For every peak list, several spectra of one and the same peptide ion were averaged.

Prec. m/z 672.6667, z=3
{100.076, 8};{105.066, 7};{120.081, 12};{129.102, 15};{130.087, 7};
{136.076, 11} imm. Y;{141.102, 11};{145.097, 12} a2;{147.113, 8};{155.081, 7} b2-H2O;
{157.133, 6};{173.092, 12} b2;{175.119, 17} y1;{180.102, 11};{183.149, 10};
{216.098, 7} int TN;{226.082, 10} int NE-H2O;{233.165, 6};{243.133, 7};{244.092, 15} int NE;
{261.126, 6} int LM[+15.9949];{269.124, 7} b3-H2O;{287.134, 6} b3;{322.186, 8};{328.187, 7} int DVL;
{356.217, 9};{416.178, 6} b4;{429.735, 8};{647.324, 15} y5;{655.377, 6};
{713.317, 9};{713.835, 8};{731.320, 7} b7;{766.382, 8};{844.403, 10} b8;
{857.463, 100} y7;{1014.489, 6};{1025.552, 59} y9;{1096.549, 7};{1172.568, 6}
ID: ATNETDVLM[+15.9949]PAPITYAHR (0.99)
Mods: oxidation on M9 | Formula: C87H138N24O29S | Share of listed intensity explained: 63% | Bond coverage: 9 of 17 | Organism: Escherichia coli | Order not shown by the fragments: A1-T2, T5-V7, P10-A11, P12-I13, T14-H17

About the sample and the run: The sample was taken from Escherichia coli. Spectra were acquired by HCD fragmentation.